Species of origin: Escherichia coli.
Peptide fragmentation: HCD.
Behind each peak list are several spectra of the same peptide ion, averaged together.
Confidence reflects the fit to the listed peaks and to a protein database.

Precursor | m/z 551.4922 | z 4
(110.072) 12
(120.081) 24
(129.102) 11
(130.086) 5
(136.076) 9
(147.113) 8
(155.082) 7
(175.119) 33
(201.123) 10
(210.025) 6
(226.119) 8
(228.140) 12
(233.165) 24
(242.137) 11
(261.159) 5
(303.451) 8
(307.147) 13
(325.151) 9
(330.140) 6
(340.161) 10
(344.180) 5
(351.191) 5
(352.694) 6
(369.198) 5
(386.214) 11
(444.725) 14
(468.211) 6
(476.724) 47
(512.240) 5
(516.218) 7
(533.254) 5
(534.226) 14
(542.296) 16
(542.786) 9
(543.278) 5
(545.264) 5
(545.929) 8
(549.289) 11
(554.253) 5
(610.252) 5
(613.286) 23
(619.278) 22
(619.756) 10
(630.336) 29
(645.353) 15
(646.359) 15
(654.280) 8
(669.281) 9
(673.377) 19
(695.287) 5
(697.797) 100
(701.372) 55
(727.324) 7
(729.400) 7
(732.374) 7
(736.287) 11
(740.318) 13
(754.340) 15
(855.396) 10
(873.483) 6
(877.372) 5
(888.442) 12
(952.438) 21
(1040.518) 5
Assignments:
y1	175.119
y6	740.318
imm H	110.072
y13^2	736.287
b11-17^2	619.756
imm Y	136.076
y5	669.281
b6	732.374
y7	877.372
y11-18^2	610.252
y4	554.253
Suggested sequence: YRNQGLSM(ox)SSDAHADEYSR
Certainty: 90%
Elemental formula: C89H135N29O35S; Theoretical neutral mass: 2201.9396 Da; Matched intensity: 14%; Order not fixed by the main ion series: Y1-L6, S7-A12, E16-S18